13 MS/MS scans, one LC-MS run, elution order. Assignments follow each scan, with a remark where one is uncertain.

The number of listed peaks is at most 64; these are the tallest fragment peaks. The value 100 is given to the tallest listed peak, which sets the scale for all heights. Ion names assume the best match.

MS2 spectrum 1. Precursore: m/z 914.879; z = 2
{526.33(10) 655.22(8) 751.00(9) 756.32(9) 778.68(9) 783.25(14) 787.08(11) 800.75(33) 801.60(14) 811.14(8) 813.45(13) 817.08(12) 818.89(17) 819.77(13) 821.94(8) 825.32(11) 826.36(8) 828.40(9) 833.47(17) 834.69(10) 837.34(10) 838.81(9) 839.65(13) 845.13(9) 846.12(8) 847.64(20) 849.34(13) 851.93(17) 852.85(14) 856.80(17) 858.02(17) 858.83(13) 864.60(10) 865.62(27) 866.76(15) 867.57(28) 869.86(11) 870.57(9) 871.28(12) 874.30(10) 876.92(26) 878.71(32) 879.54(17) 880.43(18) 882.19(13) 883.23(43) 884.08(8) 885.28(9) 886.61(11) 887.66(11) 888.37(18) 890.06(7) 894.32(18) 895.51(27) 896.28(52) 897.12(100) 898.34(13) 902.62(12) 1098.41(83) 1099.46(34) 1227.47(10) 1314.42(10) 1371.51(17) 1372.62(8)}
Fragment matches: 526.33 [y(5)]; 655.22 [y(6)]; 756.32 [y(7)]; 813.45 [y(8)]; 1098.41 [y(11)]; 1227.47 [y(12)]; 1314.42 [y(13)]; 1371.51 [y(14)]; 751.00 [y(15)(2+)]; 828.40 [b(8)]; 1099.46 [y(11) isotope]; 1372.62 [y(14) isotope]
Plausible peptides: {"EQAEGSEPTSGTEGPEHS": "probable, 90%"}
Mods: none; Matched intensity: 20%; Protein match: Receptor-type tyrosine-protein phosphatase C (PTPRC, P08575); Position in protein: 1276-1293; Precursor neutral mass: 1827.743 Da; Order not shown by the fragments: E1-A3, T9-S10, G14-S18

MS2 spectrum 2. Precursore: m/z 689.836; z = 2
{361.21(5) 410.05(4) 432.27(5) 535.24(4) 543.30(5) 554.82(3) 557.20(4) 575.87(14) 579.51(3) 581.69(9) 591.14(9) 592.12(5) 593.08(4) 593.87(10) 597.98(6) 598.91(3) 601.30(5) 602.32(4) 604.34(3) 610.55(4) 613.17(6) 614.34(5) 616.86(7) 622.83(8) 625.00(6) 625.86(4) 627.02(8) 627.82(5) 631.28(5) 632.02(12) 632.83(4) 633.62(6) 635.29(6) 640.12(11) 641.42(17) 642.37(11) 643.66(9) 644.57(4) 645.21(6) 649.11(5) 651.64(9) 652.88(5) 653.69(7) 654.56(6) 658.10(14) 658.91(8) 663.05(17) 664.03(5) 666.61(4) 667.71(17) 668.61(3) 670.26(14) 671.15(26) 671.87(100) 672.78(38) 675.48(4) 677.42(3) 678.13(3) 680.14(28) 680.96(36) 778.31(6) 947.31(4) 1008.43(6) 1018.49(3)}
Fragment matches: 361.21 [y(3)]; 432.27 [y(4)]; 631.28 [y(6)]; 778.31 [y(7)]; 1008.43 [y(9)]; 591.14 [y(11)(2+)]; 601.30 [b(6)]; 947.31 [b(9)]; 1018.49 [b(10)]; 680.96 [p-H2O(2+)]
Plausible peptides: {"VVATTQ(deam)M(ox)QAADAR": "probable, 95%"}
Mods: deamidation on Q6 and oxidation on M7; Matched intensity: 14%; Protein match: Aminopeptidase N (ANPEP, P15144); Position in protein: 206-218; Precursor neutral mass: 1377.657 Da; Order not shown by the fragments: A3-T4, T5-Q6, Q8-A9, D11-R13

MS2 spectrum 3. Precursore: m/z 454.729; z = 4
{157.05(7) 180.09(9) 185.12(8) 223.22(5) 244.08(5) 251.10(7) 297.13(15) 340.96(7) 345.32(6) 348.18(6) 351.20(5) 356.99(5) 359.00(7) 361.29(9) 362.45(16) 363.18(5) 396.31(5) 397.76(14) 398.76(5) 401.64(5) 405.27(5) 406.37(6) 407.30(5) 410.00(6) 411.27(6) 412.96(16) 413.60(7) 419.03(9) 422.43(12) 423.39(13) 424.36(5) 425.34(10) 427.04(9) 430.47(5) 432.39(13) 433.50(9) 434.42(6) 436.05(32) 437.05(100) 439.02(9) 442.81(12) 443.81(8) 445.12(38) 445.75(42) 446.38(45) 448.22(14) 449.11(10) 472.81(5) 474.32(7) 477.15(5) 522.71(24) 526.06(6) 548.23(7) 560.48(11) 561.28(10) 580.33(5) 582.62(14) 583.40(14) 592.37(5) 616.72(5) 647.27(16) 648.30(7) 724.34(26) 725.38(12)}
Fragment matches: nothing assigned
Plausible peptides: unassigned
Precursor neutral mass: 1814.887 Da

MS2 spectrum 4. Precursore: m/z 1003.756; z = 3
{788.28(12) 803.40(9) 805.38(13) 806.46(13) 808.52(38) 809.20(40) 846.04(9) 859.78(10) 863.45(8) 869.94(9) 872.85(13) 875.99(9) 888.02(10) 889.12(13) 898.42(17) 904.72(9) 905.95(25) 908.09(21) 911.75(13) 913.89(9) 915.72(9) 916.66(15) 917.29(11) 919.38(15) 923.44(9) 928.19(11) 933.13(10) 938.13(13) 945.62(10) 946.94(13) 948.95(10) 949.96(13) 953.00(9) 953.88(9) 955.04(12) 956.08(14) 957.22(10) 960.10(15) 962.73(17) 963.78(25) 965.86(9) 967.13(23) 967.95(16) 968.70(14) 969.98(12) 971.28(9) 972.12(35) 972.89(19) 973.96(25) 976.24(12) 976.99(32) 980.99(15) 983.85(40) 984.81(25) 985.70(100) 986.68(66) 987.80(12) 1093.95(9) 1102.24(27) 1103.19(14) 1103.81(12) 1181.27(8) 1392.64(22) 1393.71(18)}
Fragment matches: 803.40 [y(8)]; 809.20 [y(15)(2+)]; 805.38 [b(7)]; 1392.64 [b(12)]; 1393.71 [b(12) isotope]
Plausible peptides: {"VYELSNVQEDSQPM(ox)CYSNCPDGQSTAK": "likely, 70%"}
Precursor neutral mass: 3008.246 Da

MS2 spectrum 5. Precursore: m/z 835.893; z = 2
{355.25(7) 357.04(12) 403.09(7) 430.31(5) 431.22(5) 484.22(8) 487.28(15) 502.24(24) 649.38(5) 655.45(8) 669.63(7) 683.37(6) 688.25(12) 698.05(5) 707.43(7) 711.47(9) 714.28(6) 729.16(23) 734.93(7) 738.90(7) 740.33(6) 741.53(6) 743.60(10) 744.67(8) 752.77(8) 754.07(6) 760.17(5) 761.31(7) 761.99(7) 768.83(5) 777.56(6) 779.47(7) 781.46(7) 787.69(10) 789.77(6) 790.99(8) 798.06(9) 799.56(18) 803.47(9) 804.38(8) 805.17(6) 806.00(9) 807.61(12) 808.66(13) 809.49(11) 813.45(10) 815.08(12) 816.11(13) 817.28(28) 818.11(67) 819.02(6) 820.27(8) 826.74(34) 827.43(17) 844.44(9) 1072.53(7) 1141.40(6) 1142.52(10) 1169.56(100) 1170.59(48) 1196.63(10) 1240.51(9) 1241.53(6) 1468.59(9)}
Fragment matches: 430.31 [y(4)]; 487.28 [y(5)]; 844.44 [y(8)]; 1072.53 [y(10)]; 1169.56 [y(11)]; 1240.51 [y(12)]; 431.22 [b(4)]; 502.24 [b(5)]; 714.28 [b(7)]; 1241.53 [b(12)]; 484.22 [b(5)-H2O]; 826.74 [p-H2O(2+)]; 1170.59 [y(11) isotope]
Plausible peptides: {"VDTDAPDLDIEGPEGK": "confident, 99%"}
Mods: none; Matched intensity: 35%; Protein match: Neuroblast differentiation-associated protein AHNAK (AHNAK, Q09666); Position in protein: 1748-1763; Precursor neutral mass: 1669.771 Da; Order not shown by the fragments: V1-D4, D9-E11, P13-K16

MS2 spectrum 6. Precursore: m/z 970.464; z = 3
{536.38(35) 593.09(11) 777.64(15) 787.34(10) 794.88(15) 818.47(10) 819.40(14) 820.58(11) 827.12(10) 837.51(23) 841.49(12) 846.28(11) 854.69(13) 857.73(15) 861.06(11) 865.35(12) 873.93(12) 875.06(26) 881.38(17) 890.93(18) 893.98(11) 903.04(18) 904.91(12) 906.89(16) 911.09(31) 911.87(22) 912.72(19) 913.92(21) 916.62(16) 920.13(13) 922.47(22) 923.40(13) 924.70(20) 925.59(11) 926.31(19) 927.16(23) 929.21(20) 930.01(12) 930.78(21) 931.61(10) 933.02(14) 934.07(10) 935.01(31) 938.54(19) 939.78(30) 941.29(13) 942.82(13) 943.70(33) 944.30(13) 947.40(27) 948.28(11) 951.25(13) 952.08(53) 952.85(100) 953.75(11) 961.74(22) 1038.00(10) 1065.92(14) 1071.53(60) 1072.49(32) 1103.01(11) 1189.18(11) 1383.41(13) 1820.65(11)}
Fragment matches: 1071.53 [y(10)]; 536.38 [y(10)(2+)]; 593.09 [y(11)(2+)]; 794.88 [y(15)(2+)]; 881.38 [y(17)(2+)]; 938.54 [y(18)(2+)]; 846.28 [b(8)]; 947.40 [b(9)]; 920.13 [b(18)(2+)]; 911.09 [b(18)-H2O(2+)]; 1103.01 [b(22)-H2O(2+)]; 948.28 [b(9) isotope]; 1072.49 [y(10) isotope]
Plausible peptides: {"ALTEDSTQTSDTATN(deam)STLPSAEVELQAK": "likely, 80%"}
Precursor neutral mass: 2908.370 Da

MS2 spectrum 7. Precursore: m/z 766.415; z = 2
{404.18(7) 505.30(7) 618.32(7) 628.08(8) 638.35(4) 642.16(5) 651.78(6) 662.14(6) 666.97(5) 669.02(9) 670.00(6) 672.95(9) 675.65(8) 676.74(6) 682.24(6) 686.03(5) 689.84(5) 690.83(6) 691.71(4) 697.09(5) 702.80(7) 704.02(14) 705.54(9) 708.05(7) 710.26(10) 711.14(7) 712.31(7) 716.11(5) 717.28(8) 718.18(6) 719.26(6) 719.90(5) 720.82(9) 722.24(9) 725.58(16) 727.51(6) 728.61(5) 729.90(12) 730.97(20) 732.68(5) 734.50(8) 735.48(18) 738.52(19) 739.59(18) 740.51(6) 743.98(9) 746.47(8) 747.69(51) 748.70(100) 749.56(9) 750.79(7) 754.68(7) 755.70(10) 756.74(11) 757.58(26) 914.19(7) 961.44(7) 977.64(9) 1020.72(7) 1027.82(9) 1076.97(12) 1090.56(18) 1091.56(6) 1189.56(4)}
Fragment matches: 404.18 [y(4)]; 505.30 [y(5)]; 618.32 [y(6)]; 961.44 [y(9)]; 1090.56 [y(10)]; 1189.56 [y(11)]; 710.26 [y(14)(2+)]; 757.58 [p-H2O(2+)]; 1091.56 [y(10) isotope]
Plausible peptides: {"LGTAVQ(deam)DEVITSLGK": "probable, 90%"}
Mods: deamidation on Q6; Matched intensity: 14%; Protein match: Collagenase ColG (colG, Q9X721); Position in protein: 233-247; Precursor neutral mass: 1530.815 Da; Order not shown by the fragments: G2-A4, D7-V9, S12-K15

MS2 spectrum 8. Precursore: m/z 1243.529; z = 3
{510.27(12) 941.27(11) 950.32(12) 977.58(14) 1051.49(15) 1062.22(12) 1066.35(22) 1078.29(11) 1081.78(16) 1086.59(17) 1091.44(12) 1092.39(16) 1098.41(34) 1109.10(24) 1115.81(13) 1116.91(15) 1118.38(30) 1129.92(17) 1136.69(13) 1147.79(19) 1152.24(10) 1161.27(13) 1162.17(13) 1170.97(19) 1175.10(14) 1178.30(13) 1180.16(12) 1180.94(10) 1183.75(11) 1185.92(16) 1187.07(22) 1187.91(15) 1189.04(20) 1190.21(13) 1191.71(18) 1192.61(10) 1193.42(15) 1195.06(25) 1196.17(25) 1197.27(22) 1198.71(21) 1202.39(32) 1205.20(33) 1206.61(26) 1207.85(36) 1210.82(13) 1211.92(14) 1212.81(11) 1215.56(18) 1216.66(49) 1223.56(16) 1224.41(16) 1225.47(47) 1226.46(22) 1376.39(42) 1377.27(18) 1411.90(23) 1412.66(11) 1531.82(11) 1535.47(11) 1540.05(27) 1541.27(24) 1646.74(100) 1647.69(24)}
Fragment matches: 510.27 [y(4)]; 950.32 [y(17)(2+)]; 1202.39 [y(21)(2+)]; 1376.39 [y(24)(2+)]; 1646.74 [y(30)(2+)]; 1098.41 [y(30)(3+)]; 1136.69 [y(31)(3+)]; 977.58 [b(10)]
Plausible peptides: {"GTYDPDGSIAGYQWDFGDGSDFSSEQN(deam)PSHVYTK": "possible, 40%", "GTYDPDGSIAGYQWDFGDGSDFSSEQ(deam)NPSHVYTK": "unlikely, 25%"}
Precursor neutral mass: 3727.565 Da

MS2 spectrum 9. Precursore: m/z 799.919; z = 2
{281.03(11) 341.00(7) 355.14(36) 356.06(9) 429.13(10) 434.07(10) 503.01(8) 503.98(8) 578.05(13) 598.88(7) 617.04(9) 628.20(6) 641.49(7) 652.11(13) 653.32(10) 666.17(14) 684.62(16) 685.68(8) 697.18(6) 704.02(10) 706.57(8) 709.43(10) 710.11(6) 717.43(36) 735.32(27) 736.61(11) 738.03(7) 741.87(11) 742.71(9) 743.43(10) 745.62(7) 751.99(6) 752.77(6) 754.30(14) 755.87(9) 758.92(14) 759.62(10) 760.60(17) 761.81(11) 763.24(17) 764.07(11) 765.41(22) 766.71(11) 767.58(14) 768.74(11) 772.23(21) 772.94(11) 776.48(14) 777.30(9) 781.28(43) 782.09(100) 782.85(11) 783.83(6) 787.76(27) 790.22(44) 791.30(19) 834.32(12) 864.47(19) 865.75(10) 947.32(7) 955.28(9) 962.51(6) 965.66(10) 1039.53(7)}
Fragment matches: 735.32 [y(7)]; 834.32 [y(8)]; 765.41 [b(6)]; 864.47 [b(7)]; 965.66 [b(8)]
Plausible peptides: {"LLVYYIVTGEQTAE": "unlikely, 30%"}
Precursor neutral mass: 1597.823 Da

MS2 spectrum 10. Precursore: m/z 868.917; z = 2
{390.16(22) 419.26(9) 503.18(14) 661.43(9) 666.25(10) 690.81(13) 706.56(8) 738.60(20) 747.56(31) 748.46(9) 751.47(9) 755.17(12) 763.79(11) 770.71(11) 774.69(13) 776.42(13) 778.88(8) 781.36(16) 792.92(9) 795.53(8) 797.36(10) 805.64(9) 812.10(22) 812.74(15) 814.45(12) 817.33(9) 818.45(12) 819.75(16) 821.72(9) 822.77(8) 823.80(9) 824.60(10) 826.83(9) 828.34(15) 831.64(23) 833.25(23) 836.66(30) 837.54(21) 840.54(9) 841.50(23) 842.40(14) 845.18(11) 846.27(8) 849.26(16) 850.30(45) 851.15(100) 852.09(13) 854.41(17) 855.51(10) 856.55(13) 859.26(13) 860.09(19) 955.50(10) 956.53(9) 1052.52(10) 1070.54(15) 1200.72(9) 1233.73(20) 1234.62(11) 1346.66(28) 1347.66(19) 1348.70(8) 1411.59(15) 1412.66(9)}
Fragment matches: 419.26 [y(3)]; 661.43 [y(5)]; 776.42 [y(6)]; 1052.52 [y(8)]; 1411.59 [y(11)]; 706.56 [y(11)(2+)]; 812.10 [y(13)(2+)]; 666.25 [b(6)-H2O]; 814.45 [b(7)-NH3]; 1412.66 [y(11) isotope]
Plausible peptides: {"IPNPDFFEDLEPFR selected as M+1": "unlikely, 30%", "IPN(deam)PDFFEDLEPFR": "unlikely, 25%"}
Precursor neutral mass: 1735.819 Da (M+1 peak)

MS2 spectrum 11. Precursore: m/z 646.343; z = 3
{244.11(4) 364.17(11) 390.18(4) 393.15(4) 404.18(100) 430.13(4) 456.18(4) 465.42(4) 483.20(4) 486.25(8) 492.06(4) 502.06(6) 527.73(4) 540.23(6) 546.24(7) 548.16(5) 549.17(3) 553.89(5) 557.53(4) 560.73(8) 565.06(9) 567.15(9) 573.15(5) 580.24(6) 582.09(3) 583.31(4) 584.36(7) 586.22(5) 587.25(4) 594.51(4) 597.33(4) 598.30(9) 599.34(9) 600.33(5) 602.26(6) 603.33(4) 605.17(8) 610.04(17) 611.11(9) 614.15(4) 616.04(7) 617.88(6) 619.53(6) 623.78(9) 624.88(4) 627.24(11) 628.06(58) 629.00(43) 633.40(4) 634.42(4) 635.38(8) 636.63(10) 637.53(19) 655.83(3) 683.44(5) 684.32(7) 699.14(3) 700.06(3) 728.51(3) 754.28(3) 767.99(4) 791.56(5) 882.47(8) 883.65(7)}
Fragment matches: nothing assigned
Plausible peptides: no peptide assigned
Precursor neutral mass: 1936.007 Da

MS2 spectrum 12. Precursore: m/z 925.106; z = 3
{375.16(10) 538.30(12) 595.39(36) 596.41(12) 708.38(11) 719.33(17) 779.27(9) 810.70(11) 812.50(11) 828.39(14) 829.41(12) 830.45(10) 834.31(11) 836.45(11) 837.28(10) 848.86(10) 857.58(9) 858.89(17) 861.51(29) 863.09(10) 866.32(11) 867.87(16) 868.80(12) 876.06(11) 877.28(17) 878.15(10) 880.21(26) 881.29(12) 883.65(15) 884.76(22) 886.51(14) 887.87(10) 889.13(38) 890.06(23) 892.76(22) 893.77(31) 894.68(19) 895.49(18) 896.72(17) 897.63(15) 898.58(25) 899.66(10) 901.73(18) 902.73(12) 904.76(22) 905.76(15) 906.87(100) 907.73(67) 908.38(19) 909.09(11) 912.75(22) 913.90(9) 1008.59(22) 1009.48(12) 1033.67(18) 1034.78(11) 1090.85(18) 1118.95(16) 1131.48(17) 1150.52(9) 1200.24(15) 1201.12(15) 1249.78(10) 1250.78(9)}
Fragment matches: 375.16 [y(3)]; 538.30 [y(4)]; 595.39 [y(5)]; 708.38 [y(6)]; 1008.59 [y(9)]; 812.50 [y(15)(2+)]; 1150.52 [b(11)]; 883.65 [b(17)(2+)]; 1033.67 [b(20)(2+)]; 1200.24 [b(23)(2+)]; 1249.78 [b(24)(2+)]; 596.41 [y(5) isotope]; 1009.48 [y(9) isotope]
Plausible peptides: {"LASAVDAM(ox)DFINDATDVNDALGYVTR": "probable, 90%"}
Mods: oxidation on M8; Matched intensity: 17%; Protein match: Collagen alpha-1(VI) chain (COL6A1, P12109); Position in protein: 900-925; Precursor neutral mass: 2772.296 Da; Order not shown by the fragments: L1-I11, N12-V17, N18-A20, T25-R26

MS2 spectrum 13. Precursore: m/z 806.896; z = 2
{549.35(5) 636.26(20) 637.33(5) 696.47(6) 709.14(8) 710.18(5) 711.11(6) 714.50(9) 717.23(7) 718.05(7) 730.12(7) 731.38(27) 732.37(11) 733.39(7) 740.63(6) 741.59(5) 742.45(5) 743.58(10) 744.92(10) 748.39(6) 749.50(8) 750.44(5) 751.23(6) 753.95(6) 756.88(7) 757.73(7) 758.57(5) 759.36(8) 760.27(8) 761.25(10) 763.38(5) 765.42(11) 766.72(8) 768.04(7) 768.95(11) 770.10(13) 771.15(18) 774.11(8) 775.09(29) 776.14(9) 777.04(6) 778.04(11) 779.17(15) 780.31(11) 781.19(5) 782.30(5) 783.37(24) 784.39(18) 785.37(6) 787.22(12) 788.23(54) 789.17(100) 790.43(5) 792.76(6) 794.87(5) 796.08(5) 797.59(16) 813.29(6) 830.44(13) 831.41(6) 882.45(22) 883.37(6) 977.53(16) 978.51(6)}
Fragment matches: 549.35 [y(5)]; 636.26 [y(6)]; 783.37 [y(7)]; 882.45 [y(8)]; 731.38 [b(6)]; 830.44 [b(7)]; 977.53 [b(8)]; 637.33 [y(6) isotope]; 732.37 [b(6) isotope]; 831.41 [b(7) isotope]; 883.37 [y(8) isotope]
Plausible peptides: {"DQFNLIVFSTEATQ": "possible, 55%"}
Precursor neutral mass: 1611.777 Da

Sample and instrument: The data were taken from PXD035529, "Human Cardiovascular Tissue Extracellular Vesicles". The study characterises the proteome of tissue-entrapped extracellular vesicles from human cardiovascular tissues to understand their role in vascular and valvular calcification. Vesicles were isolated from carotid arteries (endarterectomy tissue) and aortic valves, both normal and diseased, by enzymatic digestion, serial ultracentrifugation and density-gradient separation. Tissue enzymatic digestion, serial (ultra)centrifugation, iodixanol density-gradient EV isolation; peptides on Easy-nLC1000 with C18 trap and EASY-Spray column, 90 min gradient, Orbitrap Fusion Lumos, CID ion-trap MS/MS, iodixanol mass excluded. The sample: organism: Homo sapiens; material: aortic valve tissue extracellular vesicles. The proteins underwent trypsin digestion. Tandem mass spectra were obtained on Orbitrap Fusion Lumos by means of CID fragmentation. The fragment scans are low resolution (about ±0.5 m/z).